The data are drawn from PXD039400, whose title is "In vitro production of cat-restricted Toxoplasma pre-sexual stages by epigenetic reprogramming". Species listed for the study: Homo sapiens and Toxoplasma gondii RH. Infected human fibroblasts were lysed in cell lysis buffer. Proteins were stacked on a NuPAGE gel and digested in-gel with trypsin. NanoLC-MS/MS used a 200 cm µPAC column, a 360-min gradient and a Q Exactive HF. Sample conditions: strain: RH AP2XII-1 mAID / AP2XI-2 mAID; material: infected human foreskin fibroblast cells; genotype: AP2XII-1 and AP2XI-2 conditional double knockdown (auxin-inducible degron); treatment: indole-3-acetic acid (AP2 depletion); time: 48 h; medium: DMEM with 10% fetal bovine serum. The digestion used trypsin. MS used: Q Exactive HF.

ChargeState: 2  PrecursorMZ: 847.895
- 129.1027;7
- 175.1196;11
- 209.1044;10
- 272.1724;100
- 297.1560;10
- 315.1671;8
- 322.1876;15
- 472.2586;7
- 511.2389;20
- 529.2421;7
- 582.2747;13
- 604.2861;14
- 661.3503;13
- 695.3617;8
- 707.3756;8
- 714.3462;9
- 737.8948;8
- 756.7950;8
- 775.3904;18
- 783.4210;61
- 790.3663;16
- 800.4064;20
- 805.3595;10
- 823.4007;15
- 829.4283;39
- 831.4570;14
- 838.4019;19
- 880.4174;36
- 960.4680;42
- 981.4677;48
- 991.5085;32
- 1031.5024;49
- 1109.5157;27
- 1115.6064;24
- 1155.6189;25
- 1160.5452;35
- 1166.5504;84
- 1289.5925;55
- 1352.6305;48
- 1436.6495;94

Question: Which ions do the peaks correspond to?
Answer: y1 (175.1196), y2 (272.1724), b5 (529.2421), y7 (823.4007), y8 (880.4174), y9 (981.4677), y10 (1109.5157), y11 (1166.5504), y12 (1352.6305)

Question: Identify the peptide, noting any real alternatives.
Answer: EGGVWGQTGSSYVDPR
Match confidence: secure
Other possibilities: none close

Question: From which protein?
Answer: RNA binding motif-containing protein (BN1205_018170, B9Q655, Toxoplasma gondii), residues 1214 to 1229.

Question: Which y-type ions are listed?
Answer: y1, y2, y7, y8, y9, y10, y11 and y12.

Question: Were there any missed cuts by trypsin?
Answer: No missed cleavages.